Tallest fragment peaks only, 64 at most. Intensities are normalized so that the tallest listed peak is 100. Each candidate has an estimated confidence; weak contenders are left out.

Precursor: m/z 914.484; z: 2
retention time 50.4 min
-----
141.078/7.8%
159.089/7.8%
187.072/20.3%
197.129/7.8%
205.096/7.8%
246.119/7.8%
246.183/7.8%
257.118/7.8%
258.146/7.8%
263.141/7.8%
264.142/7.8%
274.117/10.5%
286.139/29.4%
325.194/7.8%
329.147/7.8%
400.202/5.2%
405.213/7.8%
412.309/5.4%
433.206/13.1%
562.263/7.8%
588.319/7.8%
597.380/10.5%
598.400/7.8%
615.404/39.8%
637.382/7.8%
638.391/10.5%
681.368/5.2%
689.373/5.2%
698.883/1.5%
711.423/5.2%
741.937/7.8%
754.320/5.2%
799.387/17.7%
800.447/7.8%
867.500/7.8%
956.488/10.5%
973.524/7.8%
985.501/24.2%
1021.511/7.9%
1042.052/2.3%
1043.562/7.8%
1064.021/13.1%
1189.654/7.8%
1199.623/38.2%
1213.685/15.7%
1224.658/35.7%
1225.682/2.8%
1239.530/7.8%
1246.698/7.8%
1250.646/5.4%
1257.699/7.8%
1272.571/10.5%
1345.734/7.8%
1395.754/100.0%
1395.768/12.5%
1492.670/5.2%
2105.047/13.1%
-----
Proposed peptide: GEVFPVTLSVFNYLDK
Conf.: 90%
PTMs: none; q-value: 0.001; Source protein: TEP1-F (Q8IT76); Residues whose order the peaks leave open: G1-E2, P5-V6, T7-L8, S9-V10, F11-K16
Annotated peaks: b2+ 187.072; a3+ 258.146; b3+ 286.139; a4+ 405.213; b4+ 433.206; y12-H2O++ 689.373; y6+ 799.387; y8+ 985.501; y10+ 1199.623; y12+ 1395.754

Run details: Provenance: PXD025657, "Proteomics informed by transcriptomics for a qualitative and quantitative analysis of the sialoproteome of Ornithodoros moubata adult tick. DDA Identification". Biological source: Ornithodoros moubata. Protease: trypsin. Recorded on TripleTOF 6600.